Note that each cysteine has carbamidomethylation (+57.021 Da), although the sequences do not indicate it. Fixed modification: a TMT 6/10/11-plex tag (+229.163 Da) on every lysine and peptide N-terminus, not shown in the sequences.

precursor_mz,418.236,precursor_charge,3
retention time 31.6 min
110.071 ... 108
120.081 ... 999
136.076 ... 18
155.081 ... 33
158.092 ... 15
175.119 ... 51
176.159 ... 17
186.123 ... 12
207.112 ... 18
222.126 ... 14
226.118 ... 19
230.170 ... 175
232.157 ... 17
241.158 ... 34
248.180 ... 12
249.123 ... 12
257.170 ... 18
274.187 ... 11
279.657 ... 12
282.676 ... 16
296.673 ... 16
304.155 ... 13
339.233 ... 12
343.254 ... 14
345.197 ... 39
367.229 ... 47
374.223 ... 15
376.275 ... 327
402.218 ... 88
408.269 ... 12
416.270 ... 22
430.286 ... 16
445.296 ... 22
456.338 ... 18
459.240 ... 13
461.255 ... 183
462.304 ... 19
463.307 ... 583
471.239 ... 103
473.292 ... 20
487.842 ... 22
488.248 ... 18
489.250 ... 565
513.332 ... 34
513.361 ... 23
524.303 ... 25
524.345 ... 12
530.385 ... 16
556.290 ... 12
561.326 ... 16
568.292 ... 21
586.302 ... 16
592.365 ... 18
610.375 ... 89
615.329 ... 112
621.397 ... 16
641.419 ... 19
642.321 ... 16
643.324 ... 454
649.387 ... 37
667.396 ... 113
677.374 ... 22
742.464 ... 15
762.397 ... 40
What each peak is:
120.081,immonium F
155.081,internal PG
230.170,cleaved tag
232.157,y2^2
345.197,b1
374.223,a2
376.275,y1
402.218,b2
445.296,y2-18
461.255,a3
463.307,y2
471.239,b3-18
489.250,b3
568.292,b4-18
586.302,b4
592.365,y3-18
610.375,y3
615.329,a5
643.324,b5
649.387,y4-18
667.396,y4
What it could be:
1. DGSPGFSK	confident
Elemental formula: C50[13C]8H91N11[15N]2O17 | Calculated mass: 1251.6865 Da | Backbone bonds with an ion: 7 of 7 | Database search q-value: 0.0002 | Protein match: Glycine N-methyltransferase (Gnmt, Q9QXF8) | Position in protein: 231-238 | Protein's organism: Mus musculus | Measured neutral mass: 1251.686 Da | Stretches of unproven order: none

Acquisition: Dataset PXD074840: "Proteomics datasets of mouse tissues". The sample originates from Mus musculus. Recorded for this sample: strain: C57BL/6N; sex: male and female mixed in TMT set. Digestion enzyme: trypsin. The measurements used Orbitrap Exploris 240 as the mass spectrometer and HCD for fragmentation.